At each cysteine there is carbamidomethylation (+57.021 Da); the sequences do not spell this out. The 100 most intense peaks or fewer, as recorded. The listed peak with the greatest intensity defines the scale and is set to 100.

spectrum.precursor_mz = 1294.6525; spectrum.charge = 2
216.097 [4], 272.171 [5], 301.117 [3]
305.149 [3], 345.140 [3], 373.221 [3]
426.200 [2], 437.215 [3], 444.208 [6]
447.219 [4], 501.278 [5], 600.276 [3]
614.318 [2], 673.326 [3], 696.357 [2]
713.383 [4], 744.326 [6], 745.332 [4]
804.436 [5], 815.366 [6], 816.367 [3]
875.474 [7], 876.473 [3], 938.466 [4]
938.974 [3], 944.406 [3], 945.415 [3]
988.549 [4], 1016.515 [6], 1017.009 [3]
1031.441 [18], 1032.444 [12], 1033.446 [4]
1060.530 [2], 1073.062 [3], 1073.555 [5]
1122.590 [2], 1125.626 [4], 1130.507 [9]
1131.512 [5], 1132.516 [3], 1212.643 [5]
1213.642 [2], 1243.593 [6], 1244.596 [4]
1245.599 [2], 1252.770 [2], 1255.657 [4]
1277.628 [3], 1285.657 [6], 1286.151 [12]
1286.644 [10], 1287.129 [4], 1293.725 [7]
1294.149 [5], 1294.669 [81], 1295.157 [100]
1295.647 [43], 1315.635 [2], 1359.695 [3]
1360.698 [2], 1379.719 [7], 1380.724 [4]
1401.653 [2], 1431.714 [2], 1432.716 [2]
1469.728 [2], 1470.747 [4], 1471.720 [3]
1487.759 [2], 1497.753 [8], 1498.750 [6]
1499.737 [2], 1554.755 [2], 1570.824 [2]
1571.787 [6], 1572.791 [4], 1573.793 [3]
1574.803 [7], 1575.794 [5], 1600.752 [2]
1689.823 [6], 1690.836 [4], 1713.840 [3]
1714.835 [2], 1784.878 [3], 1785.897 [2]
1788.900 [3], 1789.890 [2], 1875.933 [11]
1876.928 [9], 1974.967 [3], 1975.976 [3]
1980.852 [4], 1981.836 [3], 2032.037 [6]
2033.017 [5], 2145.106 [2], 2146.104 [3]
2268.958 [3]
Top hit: NTEVLGVSVDSQFSHLAW(kyn)IQTPR, probable, 90%
PTMs: oxidation to kynurenine on W18 | Chemical formula: C114H178N32O37 | Mass error: -4.9 ppm | Share of listed intensity explained: 32% | Observed mass: 2587.290 Da
Annotation: b_2 216.097, y_2 272.171, b_3 345.140, y_3 373.221, b_4-H2O 426.200, b_4 444.208, y_4 501.278, b_6 614.318, b_7-NH3 696.357, b_7 713.383, y_6 804.436, y_7 875.474, y_7 isotope 876.473, y_16 2+ 938.466, y_16 2+ isotope 938.974, y_8 988.549, y_18 2+ 1016.515, y_18 2+ isotope 1017.009, y_19 2+ 1073.062, y_19 2+ isotope 1073.555, y_20 2+ 1122.590, y_9 1125.626, y_10 1212.643, y_10 isotope 1213.642, parent-H2O 2+ 1285.657, parent-NH3 2+ 1286.151, parent-NH3 2+ isotope 1286.644, y_11 1359.695, y_11 isotope 1360.698, y_12-NH3 1470.747, y_12 1487.759, y_13 1574.803, y_13 isotope 1575.794, b_15 1600.752, y_14 1689.823, y_14 isotope 1690.836, b_16 1713.840, b_16 isotope 1714.835, b_17 1784.878, y_15 1788.900, y_15 isotope 1789.890, y_16 1875.933, y_16 isotope 1876.928, b_18 1974.967, b_18 isotope 1975.976, y_18 2032.037, y_19 2145.106, y_19 isotope 2146.104

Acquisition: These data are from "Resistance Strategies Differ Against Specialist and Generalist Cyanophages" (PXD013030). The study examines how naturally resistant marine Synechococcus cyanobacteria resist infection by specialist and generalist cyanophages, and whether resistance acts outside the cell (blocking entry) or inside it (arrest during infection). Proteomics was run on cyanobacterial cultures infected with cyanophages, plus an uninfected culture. Conditions of this sample: organism: Synechococcus; treatment: uninfected. The enzyme used for digestion was trypsin. Spectra were recorded on Q Exactive using HCD fragmentation.